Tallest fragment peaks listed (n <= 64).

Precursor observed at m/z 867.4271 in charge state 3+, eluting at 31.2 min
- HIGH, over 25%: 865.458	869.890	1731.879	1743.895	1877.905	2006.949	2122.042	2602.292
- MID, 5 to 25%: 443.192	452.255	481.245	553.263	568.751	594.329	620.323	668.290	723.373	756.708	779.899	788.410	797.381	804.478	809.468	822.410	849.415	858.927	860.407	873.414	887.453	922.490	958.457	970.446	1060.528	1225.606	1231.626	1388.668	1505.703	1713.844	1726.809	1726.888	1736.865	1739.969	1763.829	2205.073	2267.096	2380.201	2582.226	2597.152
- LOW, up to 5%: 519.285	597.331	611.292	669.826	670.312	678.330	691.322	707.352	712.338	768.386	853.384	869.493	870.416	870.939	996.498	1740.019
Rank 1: GYIFLEYASPAHAVDAVKN[Deamidated]ADGYK - probable, 90%
Modified residues: deamidation on N19 | Elemental formula: C120H174N28O37 | Calculated mass: 2599.2595 Da | Mass error: +0.0 ppm | Explained intensity: 25% | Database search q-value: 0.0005 | Neutral mass: 2599.259 Da | Residues the ladder does not order: G1-Y2, Y7-A8, S9-K18, A20-K24
Identified fragments:
y5 553.263
y6 668.290
y16++ 822.410
y18 1877.905
y19 2006.949
y20++ 1060.528
y21 2267.096
y22 2380.201
b4 481.245
b5 594.329
b6 723.373
y17-NH3++ 849.415

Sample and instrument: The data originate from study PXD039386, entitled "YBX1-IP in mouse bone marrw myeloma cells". Species sampled: Mus musculus. The protein sample was treated with trypsin for digestion. The fragmentation method was CID, and the measurements were made on Q Exactive HF.